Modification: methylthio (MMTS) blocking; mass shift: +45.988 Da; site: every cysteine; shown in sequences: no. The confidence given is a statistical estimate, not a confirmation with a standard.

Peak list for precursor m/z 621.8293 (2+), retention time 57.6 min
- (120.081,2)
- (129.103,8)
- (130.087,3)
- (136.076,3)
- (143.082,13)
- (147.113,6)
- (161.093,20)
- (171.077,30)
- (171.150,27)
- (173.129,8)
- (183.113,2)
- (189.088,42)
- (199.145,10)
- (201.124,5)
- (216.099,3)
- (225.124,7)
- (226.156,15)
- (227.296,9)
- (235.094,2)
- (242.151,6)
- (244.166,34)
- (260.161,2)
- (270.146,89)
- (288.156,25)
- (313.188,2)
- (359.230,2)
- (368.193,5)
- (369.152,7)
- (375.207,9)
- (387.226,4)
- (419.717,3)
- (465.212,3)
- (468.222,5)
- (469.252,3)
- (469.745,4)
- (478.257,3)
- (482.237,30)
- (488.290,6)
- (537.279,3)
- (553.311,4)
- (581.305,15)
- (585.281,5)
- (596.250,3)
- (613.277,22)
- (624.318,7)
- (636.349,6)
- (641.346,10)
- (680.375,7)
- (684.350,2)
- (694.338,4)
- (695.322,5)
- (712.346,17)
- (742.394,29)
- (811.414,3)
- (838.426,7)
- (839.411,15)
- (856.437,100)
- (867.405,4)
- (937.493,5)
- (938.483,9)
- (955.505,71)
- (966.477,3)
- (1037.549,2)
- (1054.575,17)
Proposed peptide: STVVNTHLM[+15.9949]PK
ID confidence: 60%
Other candidates: STVVNTH[+15.9949]LMPK 35%
Localization is not certain.
Ion assignments (top candidate):
ion	m/z
y1-H2O	129.103
y1-NH3	130.087
y1	147.113
a2	161.093
b2-H2O	171.077
internal VV-CO	171.150
internal TV-CO	173.129
internal TV-H2O	183.113
b2	189.088
internal VV	199.145
internal TV	201.124
internal NT	216.099
y2-H2O	226.156
y2	244.166
a3	260.161
b3-H2O	270.146
b3	288.156
internal VVN	313.188
a4	359.230
b4	387.226
y7-H2O++	419.717
y8-H2O++	469.252
y8-NH3++	469.745
y8++	478.257
y5-NH3	624.318
y5	641.346
y6	742.394
y7-H2O	838.426
y7-NH3	839.411
y7	856.437
y8-H2O	937.493
y8-NH3	938.483
y8	955.505
y9-NH3	1037.549
y9	1054.575

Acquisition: Sample: Arabidopsis thaliana. Sample conditions: strain: Col-0; material: seedlings, 7-day-old; extract: streptavidin pull-down of biotinylated proteins, on-bead trypsin digest. Digestion was done with trypsin. The instrument was Orbitrap Exploris 480, and the fragmentation method was HCD.